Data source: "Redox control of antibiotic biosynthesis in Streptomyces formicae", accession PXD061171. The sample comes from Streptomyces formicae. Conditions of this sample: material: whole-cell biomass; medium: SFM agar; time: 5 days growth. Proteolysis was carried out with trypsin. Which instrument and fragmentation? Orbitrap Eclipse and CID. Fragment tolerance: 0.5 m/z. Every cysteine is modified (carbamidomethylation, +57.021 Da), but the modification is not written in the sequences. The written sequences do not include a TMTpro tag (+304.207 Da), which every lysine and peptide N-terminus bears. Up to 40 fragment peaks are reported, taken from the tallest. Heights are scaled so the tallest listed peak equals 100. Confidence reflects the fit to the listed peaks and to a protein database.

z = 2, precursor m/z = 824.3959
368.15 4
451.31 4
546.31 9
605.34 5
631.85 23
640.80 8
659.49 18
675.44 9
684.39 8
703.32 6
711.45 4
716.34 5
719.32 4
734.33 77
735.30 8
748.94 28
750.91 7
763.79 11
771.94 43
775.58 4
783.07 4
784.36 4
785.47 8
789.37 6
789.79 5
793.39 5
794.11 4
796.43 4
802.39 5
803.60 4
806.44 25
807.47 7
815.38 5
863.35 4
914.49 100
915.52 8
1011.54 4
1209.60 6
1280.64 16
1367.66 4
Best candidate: AFDFEPPTASFD
Certainty: 0.99
Molecular formula: C71[13C]7H107N13[15N]2O24
Precursor error: -1.0 ppm
Bond coverage: 6 of 11
Taxon: Streptomyces formicae
Precursor neutral mass: 1646.777 Da
Cleavage: one end was not made by the enzyme
Fragment annotation:
b5 914.49
y7 734.33
b9 1280.64
y7+i 735.30
b4 785.47
b5+i 915.52
b8 1209.60
parent-H2O²⁺ 815.38
y7-H2O 716.34
y3 368.15
b6 1011.54
b10 1367.66
y8 863.35